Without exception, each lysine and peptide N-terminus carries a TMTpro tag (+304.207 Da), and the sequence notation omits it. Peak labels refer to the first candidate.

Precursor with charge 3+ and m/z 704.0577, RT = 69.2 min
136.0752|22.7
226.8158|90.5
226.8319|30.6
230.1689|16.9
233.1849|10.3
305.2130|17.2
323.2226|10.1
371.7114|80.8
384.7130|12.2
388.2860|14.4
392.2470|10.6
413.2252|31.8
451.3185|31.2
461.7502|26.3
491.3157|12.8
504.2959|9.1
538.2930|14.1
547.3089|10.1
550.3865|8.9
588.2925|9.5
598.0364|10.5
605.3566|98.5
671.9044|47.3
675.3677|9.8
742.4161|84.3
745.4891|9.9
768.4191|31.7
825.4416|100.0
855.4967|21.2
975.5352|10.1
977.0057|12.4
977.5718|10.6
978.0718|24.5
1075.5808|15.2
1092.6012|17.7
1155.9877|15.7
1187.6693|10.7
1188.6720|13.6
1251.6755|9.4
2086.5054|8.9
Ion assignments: 451.3185 -> y1+, 742.4161 -> y4+, 371.7114 -> y4++, 855.4967 -> y5+, 1075.5808 -> y7+, 538.2930 -> y7++, 1188.6720 -> y8+, 392.2470 -> b1+, 491.3157 -> b2+, 605.3566 -> b3+, 768.4191 -> b4+, 825.4416 -> b5+, 1092.6012 -> b8+, 136.0752 -> imm(Y), 305.2130 -> intact tag
Ranking:
* SVNYGPLGYIHN(-nh3)GK (confidence 70%)
Neutral mass: 2109.151 Da

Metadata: Enzyme used for proteolysis: trypsin. The experiment used Orbitrap Fusion Lumos as its mass spectrometer.